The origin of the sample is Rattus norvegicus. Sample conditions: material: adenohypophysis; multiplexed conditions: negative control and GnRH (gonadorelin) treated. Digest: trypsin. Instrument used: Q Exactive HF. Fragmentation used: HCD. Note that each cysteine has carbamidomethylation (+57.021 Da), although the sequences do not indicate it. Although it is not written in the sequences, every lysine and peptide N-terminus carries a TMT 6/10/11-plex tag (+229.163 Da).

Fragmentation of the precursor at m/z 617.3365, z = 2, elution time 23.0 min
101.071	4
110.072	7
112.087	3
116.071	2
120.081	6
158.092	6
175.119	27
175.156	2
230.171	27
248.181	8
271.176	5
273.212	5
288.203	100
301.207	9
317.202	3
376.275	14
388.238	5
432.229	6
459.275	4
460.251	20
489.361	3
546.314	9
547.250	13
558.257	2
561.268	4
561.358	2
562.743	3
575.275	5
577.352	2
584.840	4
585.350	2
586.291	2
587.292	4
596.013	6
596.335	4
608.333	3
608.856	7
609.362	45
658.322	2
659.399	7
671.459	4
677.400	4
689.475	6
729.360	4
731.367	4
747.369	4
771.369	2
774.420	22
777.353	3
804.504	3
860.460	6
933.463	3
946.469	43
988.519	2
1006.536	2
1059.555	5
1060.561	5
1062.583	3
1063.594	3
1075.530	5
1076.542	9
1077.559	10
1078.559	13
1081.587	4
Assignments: y2 = 288.20, b8 = 946.47, y1 = 175.12, tag ion = 230.17, b6 = 774.42, y4 = 460.25, b4 = 546.31, b1 = 301.21, b5 = 659.40, y1-NH3 = 158.09, b2 = 388.24, b9 M+1 = 1060.56, a1 = 273.21, y5 = 575.28, b9 = 1059.56, y2-NH3 = 271.18, b3 = 459.28, y9 = 933.46, Imm-R-NH3 = 112.09, precursor-H2O^2 = 608.33, y5-NH3 = 558.26
Best hit: ASASLN[+0.9840]GDLR (0.99)
Modifications: deamidation on N6 | Chemical formula: C48[13C]4H89N14[15N]O19 | Precursor error: +1.7 ppm | Explained intensity: 56% | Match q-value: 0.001 | Residues the ladder does not order: G7-D8